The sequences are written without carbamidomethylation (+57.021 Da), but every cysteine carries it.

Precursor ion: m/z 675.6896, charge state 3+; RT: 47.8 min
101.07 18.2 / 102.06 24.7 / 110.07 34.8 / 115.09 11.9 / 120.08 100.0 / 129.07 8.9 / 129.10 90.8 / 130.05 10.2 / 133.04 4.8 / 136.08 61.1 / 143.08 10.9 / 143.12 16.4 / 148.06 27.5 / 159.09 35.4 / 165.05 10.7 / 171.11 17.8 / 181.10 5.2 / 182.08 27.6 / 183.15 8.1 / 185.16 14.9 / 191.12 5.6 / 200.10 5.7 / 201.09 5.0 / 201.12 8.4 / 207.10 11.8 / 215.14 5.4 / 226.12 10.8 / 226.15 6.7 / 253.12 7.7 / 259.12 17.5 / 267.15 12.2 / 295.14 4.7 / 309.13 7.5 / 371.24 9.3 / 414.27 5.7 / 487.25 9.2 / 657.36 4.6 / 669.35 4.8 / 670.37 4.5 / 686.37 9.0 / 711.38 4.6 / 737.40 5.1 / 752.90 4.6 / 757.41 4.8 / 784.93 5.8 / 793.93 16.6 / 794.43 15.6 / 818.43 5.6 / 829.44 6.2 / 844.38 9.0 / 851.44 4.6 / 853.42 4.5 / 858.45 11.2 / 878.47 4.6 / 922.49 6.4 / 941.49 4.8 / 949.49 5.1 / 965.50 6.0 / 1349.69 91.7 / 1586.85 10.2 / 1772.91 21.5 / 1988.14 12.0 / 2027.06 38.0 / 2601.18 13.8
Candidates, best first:
* HARLASLSEKPPAIDWAY (tentative)
Precursor neutral mass: 2024.047 Da
What each peak is: {"102.06": "imm(E)", "110.07": "imm(H)", "136.08": "imm(Y)", "159.09": "imm(W)", "182.08": "y1", "253.12": "y2", "784.93": "b15-18(2+)", "793.93": "b15(2+)", "878.47": "b16-17(2+)", "922.49": "b17(2+)", "1586.85": "b15"}

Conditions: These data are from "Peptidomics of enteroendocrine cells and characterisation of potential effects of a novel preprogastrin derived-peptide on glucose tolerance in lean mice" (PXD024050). Organism(s): Mus musculus. No protease was added before measurement. Measured on Q Exactive.